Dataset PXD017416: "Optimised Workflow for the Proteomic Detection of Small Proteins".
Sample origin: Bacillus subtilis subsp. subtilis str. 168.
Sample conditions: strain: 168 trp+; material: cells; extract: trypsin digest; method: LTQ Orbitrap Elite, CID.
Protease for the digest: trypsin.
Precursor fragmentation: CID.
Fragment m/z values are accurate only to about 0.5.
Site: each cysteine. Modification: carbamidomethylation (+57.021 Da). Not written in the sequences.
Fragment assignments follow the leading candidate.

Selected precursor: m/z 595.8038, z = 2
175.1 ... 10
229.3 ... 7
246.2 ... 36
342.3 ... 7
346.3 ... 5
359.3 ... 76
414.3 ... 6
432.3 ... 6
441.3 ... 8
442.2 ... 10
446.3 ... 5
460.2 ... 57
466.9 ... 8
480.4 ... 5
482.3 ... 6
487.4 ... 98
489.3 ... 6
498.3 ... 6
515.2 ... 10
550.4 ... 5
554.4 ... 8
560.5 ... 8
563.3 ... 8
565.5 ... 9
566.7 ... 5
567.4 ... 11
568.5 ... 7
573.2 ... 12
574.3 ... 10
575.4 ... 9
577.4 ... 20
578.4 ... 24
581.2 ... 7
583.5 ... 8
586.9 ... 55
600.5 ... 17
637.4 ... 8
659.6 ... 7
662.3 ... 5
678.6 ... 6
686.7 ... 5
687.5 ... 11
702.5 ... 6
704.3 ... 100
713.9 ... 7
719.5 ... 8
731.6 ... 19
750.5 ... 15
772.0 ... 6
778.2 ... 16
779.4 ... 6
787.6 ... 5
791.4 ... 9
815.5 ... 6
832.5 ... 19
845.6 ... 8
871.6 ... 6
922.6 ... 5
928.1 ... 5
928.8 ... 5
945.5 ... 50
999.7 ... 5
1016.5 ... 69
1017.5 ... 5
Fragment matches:
| m/z | ion |
|---|---|
| 175.1 | y1 +R |
| 246.2 | y2 +A |
| 359.3 | y3 +L |
| 487.4 | y4 +Q |
| 600.5 | y5 +L |
| 731.6 | y6 +M |
| 845.6 | y7 +N |
| 466.9 | y8++ +S |
| 346.3 | b3 +[-17.0265]-QFS |
| 460.2 | b4 +N |
| 704.3 | b6 +ML |
| 832.5 | b7 +Q |
| 945.5 | b8 +L |
| 1016.5 | b9 +A |
| 342.3 | y3-NH3 |
| 442.2 | b4-H2O |
| 573.2 | b5-H2O |
| 432.3 | a4 |
| 563.3 | a5 |
| 586.9 | precursor-H2O++ |
| 1017.5 | b9 M+1 |
Match: [-17.0265]-QFSNMLQLAR (secure, 99%)
PTMs: cyclisation to pyroglutamate on the N-terminus; Monoisotopic mass: 1189.5914 Da; Precursor mass error: +1.4 ppm; Bond coverage: 8 of 9; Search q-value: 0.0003; Protein match: Succinate dehydrogenase flavoprotein subunit (sdhA, P08065); Position in protein: 507-516; Measured neutral mass: 1189.593 Da